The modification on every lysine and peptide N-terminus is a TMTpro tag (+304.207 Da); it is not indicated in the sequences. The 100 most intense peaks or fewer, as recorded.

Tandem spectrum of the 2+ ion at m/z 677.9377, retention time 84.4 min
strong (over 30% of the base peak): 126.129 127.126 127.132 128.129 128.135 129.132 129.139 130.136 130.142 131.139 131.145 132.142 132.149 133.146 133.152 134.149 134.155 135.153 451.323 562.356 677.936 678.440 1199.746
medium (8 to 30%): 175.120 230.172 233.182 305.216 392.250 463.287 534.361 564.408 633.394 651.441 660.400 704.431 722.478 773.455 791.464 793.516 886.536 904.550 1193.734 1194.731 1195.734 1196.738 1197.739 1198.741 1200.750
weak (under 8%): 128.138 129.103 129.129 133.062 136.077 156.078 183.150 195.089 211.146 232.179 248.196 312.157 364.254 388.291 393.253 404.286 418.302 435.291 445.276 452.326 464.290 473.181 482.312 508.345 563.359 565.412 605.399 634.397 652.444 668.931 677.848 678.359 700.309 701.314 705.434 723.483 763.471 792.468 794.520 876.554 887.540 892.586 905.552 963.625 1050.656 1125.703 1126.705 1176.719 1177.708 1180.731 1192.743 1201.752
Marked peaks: y1 +K at 451.323; y2 +L at 564.408; y3 +S at 651.441; y4 +A at 722.478; y5 +A at 793.516; y6 +V at 892.586; y7 +A at 963.625; y7²⁺ at 482.312; b1 +S at 392.250; b2 +A at 463.287; b3 +V at 562.356; b4 +A at 633.394; b5 +A at 704.431; b6 +S at 791.464; b7 +L at 904.550; b2-H2O at 445.276; b6-H2O at 773.455; b7-H2O at 886.536; a1 at 364.254; a2 at 435.291; a3 at 534.361; a4 at 605.399; a6 at 763.471; a7 at 876.554; prec-H2O²⁺ at 668.931; prec²⁺ at 677.936; whole tag at 305.216; tag reporter at 126.129; tag reporter at 127.126; tag reporter at 127.132; tag reporter at 128.129; tag reporter at 128.135; tag reporter at 128.138; tag reporter at 129.129; tag reporter at 129.132; tag reporter at 129.139; tag reporter at 130.136; tag reporter at 130.142; tag reporter at 131.139; tag reporter at 131.145; tag reporter at 132.142; tag reporter at 132.149; tag reporter at 133.146; tag reporter at 133.152; tag reporter at 134.149; tag reporter at 134.155; tag reporter at 135.153; b1 13C at 393.253; y1 13C at 452.326; b2 13C at 464.290; b3 13C at 563.359; y2 13C at 565.412; b4 13C at 634.397; y3 13C at 652.444; prec²⁺ 13C at 678.440; b5 13C at 705.434; y4 13C at 723.483; b6 13C at 792.468; y5 13C at 794.520; b7-H2O 13C at 887.540; b7 13C at 905.552
Candidate peptides: {"SAVAASLK": 0.99}
Calculated monoisotopic mass: 1353.8477 Da; Precursor error: +9.7 ppm; Intensity explained: 86%; Protein match: Superkiller complex protein 3 (Skic3, F8VPK0); Position in protein: 1304-1311; Precursor neutral mass: 1353.861 Da

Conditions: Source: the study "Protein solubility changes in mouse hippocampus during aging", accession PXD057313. The biological source of the sample is Mus musculus. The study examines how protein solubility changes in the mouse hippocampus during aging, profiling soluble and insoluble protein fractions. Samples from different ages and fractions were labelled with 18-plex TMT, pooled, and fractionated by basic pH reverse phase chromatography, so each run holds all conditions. Sample conditions: run type: fraction series; material: hippocampus; fraction: 8. Cleaved with trypsin. The fragmentation method was HCD, and the measurements were made on Orbitrap Exploris 480.